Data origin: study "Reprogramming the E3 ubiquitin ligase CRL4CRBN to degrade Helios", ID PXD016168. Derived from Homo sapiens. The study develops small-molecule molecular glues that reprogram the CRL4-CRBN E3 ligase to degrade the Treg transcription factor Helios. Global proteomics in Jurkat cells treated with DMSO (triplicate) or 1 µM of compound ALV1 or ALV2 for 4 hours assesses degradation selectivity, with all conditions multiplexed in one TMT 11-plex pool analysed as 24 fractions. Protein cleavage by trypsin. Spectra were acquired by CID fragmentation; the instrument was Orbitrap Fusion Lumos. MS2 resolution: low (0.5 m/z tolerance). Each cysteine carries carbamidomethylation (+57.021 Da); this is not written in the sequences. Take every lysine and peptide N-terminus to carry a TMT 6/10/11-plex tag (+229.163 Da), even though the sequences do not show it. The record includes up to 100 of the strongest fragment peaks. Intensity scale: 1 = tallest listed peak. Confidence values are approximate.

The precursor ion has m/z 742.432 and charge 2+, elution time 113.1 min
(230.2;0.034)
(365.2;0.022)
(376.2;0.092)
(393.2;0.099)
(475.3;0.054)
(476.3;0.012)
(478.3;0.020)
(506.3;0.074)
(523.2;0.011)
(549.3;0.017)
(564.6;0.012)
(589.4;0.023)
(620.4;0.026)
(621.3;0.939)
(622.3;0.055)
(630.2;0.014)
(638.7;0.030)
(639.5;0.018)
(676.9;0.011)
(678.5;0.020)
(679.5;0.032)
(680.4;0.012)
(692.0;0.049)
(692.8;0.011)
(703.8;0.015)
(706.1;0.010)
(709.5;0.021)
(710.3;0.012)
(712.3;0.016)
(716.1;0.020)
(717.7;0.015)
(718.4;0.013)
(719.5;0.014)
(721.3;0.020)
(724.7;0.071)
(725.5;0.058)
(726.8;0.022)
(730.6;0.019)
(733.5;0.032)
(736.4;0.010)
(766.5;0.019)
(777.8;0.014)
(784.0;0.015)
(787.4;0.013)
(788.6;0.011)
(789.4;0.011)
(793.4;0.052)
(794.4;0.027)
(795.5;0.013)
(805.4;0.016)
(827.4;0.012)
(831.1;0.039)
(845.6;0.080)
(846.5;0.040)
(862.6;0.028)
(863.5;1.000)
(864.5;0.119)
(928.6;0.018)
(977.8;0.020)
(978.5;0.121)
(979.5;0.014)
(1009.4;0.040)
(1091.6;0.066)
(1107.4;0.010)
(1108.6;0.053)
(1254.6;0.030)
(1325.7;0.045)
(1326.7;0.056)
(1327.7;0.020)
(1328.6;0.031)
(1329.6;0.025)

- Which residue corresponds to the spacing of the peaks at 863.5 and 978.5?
  Delta = 115.0; match: aspartate (D) (residue mass 115.0).

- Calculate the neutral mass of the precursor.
  1482.849 Da. Working: subtract the proton mass 1.00728 from the m/z, then multiply by 2.

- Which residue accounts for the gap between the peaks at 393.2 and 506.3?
  The residue mass of leucine or isoleucine (L/I) is 113.1, which matches the gap of 113.1.

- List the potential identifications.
  YIDPSGFVK
Assignment confidence: very strong, 99%
Competing matches: none found

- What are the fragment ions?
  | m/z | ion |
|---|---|
| 376.2 | y1 |
| 475.3 | y2 |
| 622.3 | y3 |
| 679.5 | y4 |
| 863.5 | y6 |
| 978.5 | y7 |
| 1091.6 | y8 |
| 393.2 | b1 |
| 506.3 | b2 |
| 621.3 | b3 |
| 805.4 | b5 |
| 1009.4 | b7 |
| 1108.6 | b8 |
| 845.6 | y6-H2O |
| 365.2 | a1 |
| 733.5 | precursor-H2O^2 |
| 476.3 | y2 13C |
| 680.4 | y4 13C |
| 864.5 | y6 13C |
| 979.5 | y7 13C |

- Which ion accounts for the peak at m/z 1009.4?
  Ion b7 is the peak at m/z 1009.4: the first 7 residues (YIDPSGF), charge 1+.

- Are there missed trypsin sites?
  No, none.

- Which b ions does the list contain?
  b1, b2, b3, b5, b7 and b8.

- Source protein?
  Ubiquitin carboxyl-terminal hydrolase 48 (USP48, Q86UV5), residues 162 to 170.